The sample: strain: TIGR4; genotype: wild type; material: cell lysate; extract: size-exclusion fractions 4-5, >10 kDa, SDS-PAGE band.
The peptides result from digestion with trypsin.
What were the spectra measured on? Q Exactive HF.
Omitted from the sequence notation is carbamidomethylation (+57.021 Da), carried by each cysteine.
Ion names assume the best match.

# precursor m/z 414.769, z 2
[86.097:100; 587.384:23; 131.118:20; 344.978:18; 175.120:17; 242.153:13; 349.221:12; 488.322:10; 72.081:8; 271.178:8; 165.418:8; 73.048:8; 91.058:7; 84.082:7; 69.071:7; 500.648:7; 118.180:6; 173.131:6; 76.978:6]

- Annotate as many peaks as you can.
  175.120,y(1) +R
488.322,y(4) +SLI
587.384,y(5) +V
242.153,b(2) +IQ
271.178,y(2)-NH3
349.221,y(6)-H2O^2
72.081,imm(V)
86.097,imm(L/I)

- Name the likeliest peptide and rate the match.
  1) IQVSLIR (0.98)

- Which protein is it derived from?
  Aminotransferase (araT, A0A0H2ZP06, Streptococcus pneumoniae), residues 14 to 20.

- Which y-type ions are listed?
  y1, y4 and y5.